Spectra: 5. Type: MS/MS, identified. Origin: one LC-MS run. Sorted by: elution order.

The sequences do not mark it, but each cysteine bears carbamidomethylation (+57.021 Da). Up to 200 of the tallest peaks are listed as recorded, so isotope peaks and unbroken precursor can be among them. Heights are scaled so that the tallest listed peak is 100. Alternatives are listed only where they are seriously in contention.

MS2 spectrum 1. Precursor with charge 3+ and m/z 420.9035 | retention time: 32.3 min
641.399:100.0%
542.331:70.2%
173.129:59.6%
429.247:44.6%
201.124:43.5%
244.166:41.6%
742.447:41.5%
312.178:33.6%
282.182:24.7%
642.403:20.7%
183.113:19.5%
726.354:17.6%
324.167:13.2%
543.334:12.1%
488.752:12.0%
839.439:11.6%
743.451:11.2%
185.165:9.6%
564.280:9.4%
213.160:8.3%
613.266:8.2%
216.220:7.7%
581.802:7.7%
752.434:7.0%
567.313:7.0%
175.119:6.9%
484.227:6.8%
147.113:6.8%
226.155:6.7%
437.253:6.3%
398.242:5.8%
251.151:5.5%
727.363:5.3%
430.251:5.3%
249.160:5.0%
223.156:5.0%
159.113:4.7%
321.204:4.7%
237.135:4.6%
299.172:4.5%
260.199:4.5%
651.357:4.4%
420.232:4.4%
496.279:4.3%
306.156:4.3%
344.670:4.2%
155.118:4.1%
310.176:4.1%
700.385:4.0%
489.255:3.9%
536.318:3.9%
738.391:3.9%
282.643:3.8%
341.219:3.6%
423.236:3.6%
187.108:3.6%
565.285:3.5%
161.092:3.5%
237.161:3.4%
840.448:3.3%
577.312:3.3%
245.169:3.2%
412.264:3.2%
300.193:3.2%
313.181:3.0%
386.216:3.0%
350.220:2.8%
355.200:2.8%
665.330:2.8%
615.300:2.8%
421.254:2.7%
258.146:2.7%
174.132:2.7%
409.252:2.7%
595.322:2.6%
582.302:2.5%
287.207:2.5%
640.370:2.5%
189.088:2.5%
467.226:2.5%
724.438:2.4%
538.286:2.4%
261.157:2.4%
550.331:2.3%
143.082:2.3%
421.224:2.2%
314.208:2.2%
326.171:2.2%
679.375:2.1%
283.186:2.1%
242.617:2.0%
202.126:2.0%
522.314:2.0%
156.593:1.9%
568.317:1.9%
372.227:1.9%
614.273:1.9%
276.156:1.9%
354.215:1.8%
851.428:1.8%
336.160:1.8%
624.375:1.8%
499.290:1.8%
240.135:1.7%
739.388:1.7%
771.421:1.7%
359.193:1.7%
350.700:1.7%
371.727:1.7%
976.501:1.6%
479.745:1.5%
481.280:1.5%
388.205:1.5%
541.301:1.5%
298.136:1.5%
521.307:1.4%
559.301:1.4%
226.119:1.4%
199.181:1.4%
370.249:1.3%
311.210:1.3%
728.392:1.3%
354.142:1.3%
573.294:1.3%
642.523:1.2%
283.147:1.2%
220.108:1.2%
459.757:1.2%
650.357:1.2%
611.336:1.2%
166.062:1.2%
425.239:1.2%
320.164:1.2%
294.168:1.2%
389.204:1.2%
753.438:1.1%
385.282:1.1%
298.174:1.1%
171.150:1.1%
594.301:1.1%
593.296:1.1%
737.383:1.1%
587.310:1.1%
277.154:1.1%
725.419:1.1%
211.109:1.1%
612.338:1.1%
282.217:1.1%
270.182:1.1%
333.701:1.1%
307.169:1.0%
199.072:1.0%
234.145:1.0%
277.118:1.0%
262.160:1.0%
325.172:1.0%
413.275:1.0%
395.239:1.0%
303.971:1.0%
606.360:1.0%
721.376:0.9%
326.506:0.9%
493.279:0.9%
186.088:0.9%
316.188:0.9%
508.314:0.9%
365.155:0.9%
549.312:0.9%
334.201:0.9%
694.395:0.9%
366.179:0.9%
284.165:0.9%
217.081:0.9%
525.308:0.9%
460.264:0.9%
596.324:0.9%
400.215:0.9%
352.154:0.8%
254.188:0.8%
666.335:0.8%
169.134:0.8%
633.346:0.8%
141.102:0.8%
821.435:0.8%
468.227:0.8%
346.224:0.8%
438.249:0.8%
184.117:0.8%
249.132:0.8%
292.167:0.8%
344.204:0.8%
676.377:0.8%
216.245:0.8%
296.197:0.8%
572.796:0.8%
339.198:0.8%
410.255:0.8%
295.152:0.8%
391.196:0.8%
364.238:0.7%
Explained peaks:
| m/z | ion |
|---|---|
| 147.11 | y(1) +K |
| 310.18 | y(2) +Y |
| 496.28 | y(4) +SV |
| 567.31 | y(5) +A |
| 284.17 | y(5)(2+) |
| 213.16 | b(2) +VL |
| 350.22 | b(3) +H |
| 595.32 | b(6) +GST |
| 694.40 | b(7) +V |
| 292.17 | y(2)-H2O |
| 577.31 | b(6)-H2O |
| 676.38 | b(7)-H2O |
| 185.17 | a(2) |
| 568.32 | y(5) isotope |
| 596.32 | b(6) isotope |
Peptide call: VLHGSTVASVYK (90%)

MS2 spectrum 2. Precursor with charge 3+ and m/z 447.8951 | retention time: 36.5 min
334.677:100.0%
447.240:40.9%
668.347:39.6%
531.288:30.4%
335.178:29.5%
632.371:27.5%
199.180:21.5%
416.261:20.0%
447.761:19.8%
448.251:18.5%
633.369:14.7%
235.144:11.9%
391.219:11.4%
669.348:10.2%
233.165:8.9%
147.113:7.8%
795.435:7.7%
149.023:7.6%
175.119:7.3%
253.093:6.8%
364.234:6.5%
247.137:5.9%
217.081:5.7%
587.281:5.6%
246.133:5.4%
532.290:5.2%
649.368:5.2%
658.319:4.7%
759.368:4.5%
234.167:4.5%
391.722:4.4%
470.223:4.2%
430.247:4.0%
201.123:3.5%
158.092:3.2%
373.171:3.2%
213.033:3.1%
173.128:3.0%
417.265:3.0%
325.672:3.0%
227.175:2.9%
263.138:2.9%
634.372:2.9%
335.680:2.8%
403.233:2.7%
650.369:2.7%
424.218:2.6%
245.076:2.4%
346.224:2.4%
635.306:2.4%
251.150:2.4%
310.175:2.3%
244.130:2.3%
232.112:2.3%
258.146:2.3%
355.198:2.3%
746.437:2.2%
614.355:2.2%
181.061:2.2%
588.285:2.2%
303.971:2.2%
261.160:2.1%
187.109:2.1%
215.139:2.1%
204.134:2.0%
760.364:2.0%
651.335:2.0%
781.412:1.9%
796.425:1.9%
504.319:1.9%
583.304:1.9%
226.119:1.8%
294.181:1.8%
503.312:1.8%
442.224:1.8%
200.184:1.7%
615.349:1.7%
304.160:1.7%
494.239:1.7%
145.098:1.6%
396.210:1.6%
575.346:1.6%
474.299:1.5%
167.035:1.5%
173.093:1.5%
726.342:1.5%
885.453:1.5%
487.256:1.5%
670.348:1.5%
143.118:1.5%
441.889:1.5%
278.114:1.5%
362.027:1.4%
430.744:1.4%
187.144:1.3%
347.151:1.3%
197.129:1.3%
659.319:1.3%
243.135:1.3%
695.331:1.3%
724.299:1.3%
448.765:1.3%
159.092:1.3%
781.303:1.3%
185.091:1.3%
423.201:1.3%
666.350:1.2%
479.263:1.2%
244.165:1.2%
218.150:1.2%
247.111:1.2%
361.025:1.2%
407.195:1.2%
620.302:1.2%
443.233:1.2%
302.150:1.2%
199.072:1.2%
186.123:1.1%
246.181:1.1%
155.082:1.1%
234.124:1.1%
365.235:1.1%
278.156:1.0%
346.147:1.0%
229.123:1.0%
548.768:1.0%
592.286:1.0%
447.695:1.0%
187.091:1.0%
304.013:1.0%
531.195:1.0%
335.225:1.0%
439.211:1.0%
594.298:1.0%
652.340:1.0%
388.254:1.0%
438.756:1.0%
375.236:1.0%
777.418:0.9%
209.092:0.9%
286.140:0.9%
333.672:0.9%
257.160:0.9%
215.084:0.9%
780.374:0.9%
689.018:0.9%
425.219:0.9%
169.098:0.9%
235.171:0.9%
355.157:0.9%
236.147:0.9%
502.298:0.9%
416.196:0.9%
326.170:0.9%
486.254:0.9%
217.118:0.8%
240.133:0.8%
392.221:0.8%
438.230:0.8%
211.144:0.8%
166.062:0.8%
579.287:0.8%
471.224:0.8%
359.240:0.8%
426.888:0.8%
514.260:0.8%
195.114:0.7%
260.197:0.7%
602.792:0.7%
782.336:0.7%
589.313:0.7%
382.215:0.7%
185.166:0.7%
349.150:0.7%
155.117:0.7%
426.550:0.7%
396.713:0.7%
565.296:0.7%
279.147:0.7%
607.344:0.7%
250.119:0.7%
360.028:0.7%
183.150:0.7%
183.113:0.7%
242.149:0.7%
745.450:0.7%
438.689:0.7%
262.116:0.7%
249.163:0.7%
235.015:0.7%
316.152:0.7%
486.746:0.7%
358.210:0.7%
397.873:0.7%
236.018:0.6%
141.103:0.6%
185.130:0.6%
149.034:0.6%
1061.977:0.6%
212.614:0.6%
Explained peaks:
| m/z | ion |
|---|---|
| 147.11 | y(1) +K |
| 310.18 | y(2) +Y |
| 424.22 | y(3) +N |
| 212.61 | y(3)(2+) |
| 587.28 | y(4) +Y |
| 658.32 | y(5) +A |
| 759.37 | y(6) +T |
| 244.13 | b(2) +DK |
| 373.17 | b(3) +E |
| 187.09 | b(3)(2+) |
| 470.22 | b(4) +P |
| 583.30 | b(5) +L |
| 407.20 | y(3)-NH3 |
| 226.12 | b(2)-H2O |
| 355.16 | b(3)-H2O |
| 565.30 | b(5)-H2O |
| 666.35 | b(6)-H2O |
| 333.67 | b(6)-H2O(2+) |
| 441.89 | parent-H2O(3+) |
| 425.22 | y(3) isotope |
| 442.22 | parent-H2O(3+) isotope |
| 471.22 | b(4) isotope |
| 588.29 | y(4) isotope |
| 659.32 | y(5) isotope |
Peptide call: DKEPLTAYNYK (90%)

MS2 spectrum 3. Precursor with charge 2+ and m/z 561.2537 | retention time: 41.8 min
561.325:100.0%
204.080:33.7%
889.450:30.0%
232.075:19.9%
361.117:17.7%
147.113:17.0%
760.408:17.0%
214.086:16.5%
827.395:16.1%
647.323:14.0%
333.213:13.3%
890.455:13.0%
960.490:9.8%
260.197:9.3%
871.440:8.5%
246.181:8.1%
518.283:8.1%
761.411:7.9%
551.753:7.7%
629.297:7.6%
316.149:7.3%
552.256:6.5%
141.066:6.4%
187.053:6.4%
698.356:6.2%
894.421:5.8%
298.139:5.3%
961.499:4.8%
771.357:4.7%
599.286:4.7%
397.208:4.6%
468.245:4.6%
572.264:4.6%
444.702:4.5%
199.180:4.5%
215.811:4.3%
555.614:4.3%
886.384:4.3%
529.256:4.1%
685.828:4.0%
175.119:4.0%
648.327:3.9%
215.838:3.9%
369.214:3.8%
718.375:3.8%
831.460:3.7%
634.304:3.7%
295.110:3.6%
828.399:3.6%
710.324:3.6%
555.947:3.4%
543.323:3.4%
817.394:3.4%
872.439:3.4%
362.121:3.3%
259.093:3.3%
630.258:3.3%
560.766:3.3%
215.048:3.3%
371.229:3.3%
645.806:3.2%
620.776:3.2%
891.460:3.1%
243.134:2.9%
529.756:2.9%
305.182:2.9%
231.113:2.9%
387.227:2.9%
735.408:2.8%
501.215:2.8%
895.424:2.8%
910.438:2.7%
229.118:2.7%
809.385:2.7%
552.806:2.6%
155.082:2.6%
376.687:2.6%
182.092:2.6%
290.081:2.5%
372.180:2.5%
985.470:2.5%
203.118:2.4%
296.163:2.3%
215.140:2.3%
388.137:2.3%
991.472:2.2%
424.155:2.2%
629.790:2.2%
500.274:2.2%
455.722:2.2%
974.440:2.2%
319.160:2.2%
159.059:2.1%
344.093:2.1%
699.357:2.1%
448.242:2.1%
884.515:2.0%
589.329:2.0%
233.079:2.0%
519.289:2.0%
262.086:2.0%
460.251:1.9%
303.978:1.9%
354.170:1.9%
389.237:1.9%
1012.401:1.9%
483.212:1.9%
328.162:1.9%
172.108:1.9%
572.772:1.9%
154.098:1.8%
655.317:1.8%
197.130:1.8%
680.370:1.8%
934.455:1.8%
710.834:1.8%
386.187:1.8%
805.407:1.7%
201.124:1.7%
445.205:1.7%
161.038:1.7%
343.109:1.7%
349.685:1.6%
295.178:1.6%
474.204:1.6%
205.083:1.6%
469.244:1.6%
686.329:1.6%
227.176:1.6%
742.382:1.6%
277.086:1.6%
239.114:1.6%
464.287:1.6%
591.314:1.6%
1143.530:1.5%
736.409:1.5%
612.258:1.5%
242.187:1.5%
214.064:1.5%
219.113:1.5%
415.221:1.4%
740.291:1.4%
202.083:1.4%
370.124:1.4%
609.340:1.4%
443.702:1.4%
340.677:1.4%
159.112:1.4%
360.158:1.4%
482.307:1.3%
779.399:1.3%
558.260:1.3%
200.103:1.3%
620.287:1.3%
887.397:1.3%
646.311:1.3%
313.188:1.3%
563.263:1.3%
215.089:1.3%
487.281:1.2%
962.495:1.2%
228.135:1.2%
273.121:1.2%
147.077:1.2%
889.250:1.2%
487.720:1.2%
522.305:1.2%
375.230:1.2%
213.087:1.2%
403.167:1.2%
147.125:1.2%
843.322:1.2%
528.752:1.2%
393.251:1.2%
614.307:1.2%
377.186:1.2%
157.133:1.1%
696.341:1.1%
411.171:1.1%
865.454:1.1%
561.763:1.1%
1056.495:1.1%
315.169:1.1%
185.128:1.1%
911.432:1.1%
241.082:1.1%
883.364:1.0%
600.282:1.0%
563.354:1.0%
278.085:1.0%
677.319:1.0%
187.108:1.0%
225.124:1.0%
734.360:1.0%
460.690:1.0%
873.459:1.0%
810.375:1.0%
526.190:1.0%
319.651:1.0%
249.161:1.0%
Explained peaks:
| m/z | ion |
|---|---|
| 147.11 | y(1) +K |
| 305.18 | y(3) +GT |
| 468.25 | y(4) +Y |
| 599.29 | y(5) +M |
| 698.36 | y(6) +V |
| 349.69 | y(6)(2+) |
| 827.40 | y(7) +E |
| 974.44 | y(8) +M(+15.99) |
| 487.72 | y(8)(2+) |
| 295.11 | b(2) +FM(+15.99) |
| 424.16 | b(3) +E |
| 340.68 | y(6)-H2O(2+) |
| 809.39 | y(7)-H2O |
| 810.38 | y(7)-NH3 |
| 910.44 | y(8)-CH4SO |
| 455.72 | y(8)-CH4SO(2+) |
| 231.11 | b(2)-CH4SO |
| 360.16 | b(3)-CH4SO |
| 529.26 | parent-CH4SO(2+) |
| 469.24 | y(4) isotope |
| 529.76 | parent-CH4SO(2+) isotope |
| 699.36 | y(6) isotope |
| 828.40 | y(7) isotope |
Peptide call: FM(+15.99)EVMYGTK (90%)
Probable second peptide in the scan: CAELEEELK/2 at m/z 560.76, with b(2) 232.08, y(2) 260.20, b(3) 361.12, y(3) 389.24, b(4) 474.20, y(4) 518.28, y(5) 647.32, y(6) 760.41, y(7) 889.45, y(8) 960.49

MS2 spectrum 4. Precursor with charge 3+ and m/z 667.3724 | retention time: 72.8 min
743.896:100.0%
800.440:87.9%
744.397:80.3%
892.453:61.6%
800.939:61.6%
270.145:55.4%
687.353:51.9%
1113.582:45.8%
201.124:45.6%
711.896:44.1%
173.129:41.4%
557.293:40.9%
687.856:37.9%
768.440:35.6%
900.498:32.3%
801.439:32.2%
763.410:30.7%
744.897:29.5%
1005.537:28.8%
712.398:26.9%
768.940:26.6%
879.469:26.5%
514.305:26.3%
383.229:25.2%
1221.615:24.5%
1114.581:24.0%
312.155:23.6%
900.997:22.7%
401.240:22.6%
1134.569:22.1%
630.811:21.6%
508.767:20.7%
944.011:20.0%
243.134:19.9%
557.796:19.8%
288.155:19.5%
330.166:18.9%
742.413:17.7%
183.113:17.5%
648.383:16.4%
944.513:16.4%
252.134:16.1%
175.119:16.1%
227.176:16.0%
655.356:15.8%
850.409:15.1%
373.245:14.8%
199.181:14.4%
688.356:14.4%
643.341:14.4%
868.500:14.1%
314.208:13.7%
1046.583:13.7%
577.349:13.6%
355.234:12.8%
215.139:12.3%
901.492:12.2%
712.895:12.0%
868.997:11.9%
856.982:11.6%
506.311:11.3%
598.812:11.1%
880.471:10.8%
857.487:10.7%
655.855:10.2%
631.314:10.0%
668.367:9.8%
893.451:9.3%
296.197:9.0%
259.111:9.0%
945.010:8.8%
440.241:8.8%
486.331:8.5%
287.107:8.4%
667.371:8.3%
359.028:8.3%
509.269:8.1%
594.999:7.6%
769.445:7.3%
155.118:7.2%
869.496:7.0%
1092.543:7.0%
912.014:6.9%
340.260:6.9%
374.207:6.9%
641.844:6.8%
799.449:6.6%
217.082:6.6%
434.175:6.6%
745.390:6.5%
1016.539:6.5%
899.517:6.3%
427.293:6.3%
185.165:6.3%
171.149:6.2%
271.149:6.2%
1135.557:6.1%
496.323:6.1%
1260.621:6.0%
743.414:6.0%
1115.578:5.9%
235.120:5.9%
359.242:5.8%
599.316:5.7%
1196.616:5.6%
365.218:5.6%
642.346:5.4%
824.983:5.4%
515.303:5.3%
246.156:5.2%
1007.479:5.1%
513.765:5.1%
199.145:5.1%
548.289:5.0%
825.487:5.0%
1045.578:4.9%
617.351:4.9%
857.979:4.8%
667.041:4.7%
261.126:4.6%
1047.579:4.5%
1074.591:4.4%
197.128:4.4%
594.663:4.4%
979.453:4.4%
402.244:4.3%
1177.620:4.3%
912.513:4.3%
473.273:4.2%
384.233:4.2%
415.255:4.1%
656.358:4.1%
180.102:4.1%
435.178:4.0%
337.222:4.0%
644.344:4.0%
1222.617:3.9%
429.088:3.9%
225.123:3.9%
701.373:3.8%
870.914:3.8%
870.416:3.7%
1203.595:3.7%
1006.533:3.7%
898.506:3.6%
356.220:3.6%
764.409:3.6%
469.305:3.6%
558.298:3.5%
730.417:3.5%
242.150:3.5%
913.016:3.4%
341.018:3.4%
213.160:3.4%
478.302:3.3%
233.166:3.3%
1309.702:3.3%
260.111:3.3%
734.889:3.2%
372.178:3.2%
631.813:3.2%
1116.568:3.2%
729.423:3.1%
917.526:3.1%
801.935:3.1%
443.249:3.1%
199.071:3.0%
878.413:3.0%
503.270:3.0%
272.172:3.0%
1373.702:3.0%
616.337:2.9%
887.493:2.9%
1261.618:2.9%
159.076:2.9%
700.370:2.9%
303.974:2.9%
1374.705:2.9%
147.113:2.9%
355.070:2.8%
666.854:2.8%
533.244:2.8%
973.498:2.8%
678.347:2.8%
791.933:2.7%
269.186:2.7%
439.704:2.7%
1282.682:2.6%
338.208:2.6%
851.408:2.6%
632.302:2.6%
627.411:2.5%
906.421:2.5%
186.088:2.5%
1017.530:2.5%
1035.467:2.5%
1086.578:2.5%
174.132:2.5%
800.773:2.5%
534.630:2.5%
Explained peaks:
| m/z | ion |
|---|---|
| 175.12 | y(1) +R |
| 643.34 | y(5) |
| 742.41 | y(6) +V |
| 879.47 | y(7) +H |
| 440.24 | y(7)(2+) |
| 508.77 | y(8)(2+) +H |
| 1113.58 | y(9) +P |
| 557.29 | y(9)(2+) |
| 1260.62 | y(10) +M(+15.99) |
| 630.81 | y(10)(2+) |
| 1373.70 | y(11) +I |
| 687.35 | y(11)(2+) |
| 800.44 | y(13)(2+) +II |
| 856.98 | y(14)(2+) +L |
| 900.50 | y(15)(2+) +S |
| 944.01 | y(16)(2+) +S |
| 201.12 | b(2) +LS |
| 288.16 | b(3) +S |
| 401.24 | b(4) +L |
| 627.41 | b(6) +II |
| 548.29 | y(9)-H2O(2+) |
| 1196.62 | y(10)-CH4SO |
| 598.81 | y(10)-CH4SO(2+) |
| 1309.70 | y(11)-CH4SO |
| 655.36 | y(11)-CH4SO(2+) |
| 678.35 | y(11)-H2O(2+) |
| 768.44 | y(13)-CH4SO(2+) |
| 824.98 | y(14)-CH4SO(2+) |
| 868.50 | y(15)-CH4SO(2+) |
| 912.01 | y(16)-CH4SO(2+) |
| 183.11 | b(2)-H2O |
| 270.15 | b(3)-H2O |
| 383.23 | b(4)-H2O |
| 173.13 | a(2) |
| 373.25 | a(4) |
| 667.37 | parent(3+) |
| 199.18 | int LI-CO |
| 215.14 | int LE-CO |
| 225.12 | int LE-H2O |
| 227.18 | int LI |
| 235.12 | int PH |
| 243.13 | int LE |
| 261.13 | int IM(+15.99) |
| 296.20 | int SLI-H2O |
| 314.21 | int SLI |
| 340.26 | int LII |
| 372.18 | int PHH |
| 427.29 | int SLII |
| 174.13 | a(2) isotope |
| 271.15 | b(3)-H2O isotope |
| 384.23 | b(4)-H2O isotope |
| 402.24 | b(4) isotope |
| 509.27 | y(8)(2+) isotope |
| 557.80 | y(9)(2+) isotope |
| 558.30 | y(9)(2+) 2nd isotope |
| 599.32 | y(10)-CH4SO(2+) isotope |
| 631.31 | y(10)(2+) isotope |
| 631.81 | y(10)(2+) 2nd isotope |
| 644.34 | y(5) isotope |
| 655.86 | y(11)-CH4SO(2+) isotope |
| 656.36 | y(11)-CH4SO(2+) 2nd isotope |
| 687.86 | y(11)(2+) isotope |
| 688.36 | y(11)(2+) 2nd isotope |
| 743.41 | y(6) isotope |
| 768.94 | y(13)-CH4SO(2+) isotope |
| 769.45 | y(13)-CH4SO(2+) 2nd isotope |
| 800.94 | y(13)(2+) isotope |
| 801.44 | y(13)(2+) 2nd isotope |
| 801.94 | y(13)(2+) 3rd isotope |
| 825.49 | y(14)-CH4SO(2+) isotope |
| 857.49 | y(14)(2+) isotope |
| 869.00 | y(15)-CH4SO(2+) isotope |
| 869.50 | y(15)-CH4SO(2+) 2nd isotope |
| 880.47 | y(7) isotope |
| 901.00 | y(15)(2+) isotope |
| 901.49 | y(15)(2+) 2nd isotope |
| 912.51 | y(16)-CH4SO(2+) isotope |
| 913.02 | y(16)-CH4SO(2+) 2nd isotope |
| 944.51 | y(16)(2+) isotope |
| 945.01 | y(16)(2+) 2nd isotope |
| 1114.58 | y(9) isotope |
| 1115.58 | y(9) 2nd isotope |
| 1261.62 | y(10) isotope |
| 1374.71 | y(11) isotope |
Peptide call: LSSLIIIM(+15.99)PHHVEPLER (99%)
Probable second peptide in the scan: ISEIEDAAFLAR/2 at m/z 667.85, with y(2) 246.16, b(3) 330.17, y(3) 359.24, b(4) 443.25, y(4) 506.31, y(5) 577.35, y(6) 648.38, y(7) 763.41, y(8) 892.45, y(9) 1005.54, y(11) 1221.62

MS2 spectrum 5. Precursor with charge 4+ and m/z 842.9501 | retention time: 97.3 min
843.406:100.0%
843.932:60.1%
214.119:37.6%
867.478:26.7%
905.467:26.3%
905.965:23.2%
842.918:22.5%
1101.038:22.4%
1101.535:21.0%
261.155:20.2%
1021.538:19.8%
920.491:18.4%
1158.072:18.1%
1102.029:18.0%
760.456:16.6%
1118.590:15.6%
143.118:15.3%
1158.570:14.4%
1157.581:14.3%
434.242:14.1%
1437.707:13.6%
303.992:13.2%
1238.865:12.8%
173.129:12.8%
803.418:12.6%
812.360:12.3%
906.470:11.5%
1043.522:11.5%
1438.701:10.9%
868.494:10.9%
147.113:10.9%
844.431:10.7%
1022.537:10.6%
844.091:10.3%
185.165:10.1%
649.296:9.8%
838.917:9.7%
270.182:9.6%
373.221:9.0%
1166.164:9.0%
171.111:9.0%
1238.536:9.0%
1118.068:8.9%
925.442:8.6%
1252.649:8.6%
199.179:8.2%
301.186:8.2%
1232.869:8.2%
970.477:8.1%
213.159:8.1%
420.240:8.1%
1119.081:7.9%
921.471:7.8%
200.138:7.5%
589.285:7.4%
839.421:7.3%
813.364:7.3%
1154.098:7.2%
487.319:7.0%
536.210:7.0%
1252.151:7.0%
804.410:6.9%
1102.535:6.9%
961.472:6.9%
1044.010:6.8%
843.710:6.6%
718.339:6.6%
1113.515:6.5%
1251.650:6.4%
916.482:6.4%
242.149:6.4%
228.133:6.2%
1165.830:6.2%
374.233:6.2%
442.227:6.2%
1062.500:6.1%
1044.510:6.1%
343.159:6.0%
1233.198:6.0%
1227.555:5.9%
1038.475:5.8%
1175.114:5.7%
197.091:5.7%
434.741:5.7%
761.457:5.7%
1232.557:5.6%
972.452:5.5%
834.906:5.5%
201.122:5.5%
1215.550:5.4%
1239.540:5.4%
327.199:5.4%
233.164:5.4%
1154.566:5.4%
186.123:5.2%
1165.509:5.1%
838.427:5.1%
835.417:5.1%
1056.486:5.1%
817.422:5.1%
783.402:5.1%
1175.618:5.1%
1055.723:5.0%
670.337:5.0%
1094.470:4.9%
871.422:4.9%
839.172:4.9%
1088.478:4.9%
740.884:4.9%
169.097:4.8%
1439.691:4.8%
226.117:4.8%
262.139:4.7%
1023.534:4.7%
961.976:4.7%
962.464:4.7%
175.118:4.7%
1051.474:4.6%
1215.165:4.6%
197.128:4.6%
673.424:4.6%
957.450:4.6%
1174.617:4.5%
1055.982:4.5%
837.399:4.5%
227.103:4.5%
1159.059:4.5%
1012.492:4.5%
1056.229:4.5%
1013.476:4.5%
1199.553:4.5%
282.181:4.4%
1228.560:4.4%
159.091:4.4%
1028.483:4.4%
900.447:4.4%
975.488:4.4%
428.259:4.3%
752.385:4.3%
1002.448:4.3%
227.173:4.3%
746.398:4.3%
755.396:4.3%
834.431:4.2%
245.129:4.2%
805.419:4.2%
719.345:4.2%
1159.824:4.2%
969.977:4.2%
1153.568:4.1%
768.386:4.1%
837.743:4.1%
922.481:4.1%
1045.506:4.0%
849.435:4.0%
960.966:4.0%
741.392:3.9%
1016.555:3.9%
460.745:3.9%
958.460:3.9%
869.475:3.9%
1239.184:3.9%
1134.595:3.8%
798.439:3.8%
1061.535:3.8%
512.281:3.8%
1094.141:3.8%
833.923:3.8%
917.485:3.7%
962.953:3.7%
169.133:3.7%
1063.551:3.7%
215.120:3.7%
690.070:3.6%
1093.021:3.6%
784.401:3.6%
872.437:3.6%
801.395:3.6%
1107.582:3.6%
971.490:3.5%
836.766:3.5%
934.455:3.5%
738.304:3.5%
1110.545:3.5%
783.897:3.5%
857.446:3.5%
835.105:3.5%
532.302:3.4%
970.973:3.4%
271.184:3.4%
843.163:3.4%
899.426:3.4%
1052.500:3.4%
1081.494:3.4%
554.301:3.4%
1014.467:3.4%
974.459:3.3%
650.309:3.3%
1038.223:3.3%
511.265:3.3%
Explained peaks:
| m/z | ion |
|---|---|
| 147.11 | y(1) +K |
| 261.16 | y(2) +N |
| 374.23 | y(3) +I |
| 487.32 | y(4) +L |
| 673.42 | y(6) +SV |
| 760.46 | y(7) +S |
| 920.49 | y(8) +C |
| 460.75 | y(8)(2+) |
| 1021.54 | y(9) +T |
| 511.27 | y(9)(2+) |
| 1134.60 | y(10) +L |
| 1251.65 | y(23)(2+) |
| 867.48 | b(7) |
| 434.24 | b(7)(2+) |
| 532.30 | b(9)(2+) +PV |
| 740.88 | b(13)(2+) |
| 1061.54 | b(19)(2+) |
| 1118.07 | b(20)(2+) +L |
| 1174.62 | b(21)(2+) +L |
| 434.74 | b(7)(2+) isotope |
| 761.46 | y(7) isotope |
| 1022.54 | y(9) isotope |
| 1023.53 | y(9) 2nd isotope |
| 1175.11 | b(21)(2+) isotope |
| 1175.62 | b(21)(2+) 2nd isotope |
| 1252.15 | y(23)(2+) isotope |
| 1252.65 | y(23)(2+) 2nd isotope |
Peptide call: LKDHM(+15.99)LIPVSNSELEKVDGLLTCSSVLINK (90%)

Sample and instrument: Origin (species): Bos taurus. Experimental condition: material: testes parenchyma. Cleavage enzyme: trypsin. Peptides were fragmented with HCD and the spectra were recorded on Q Exactive.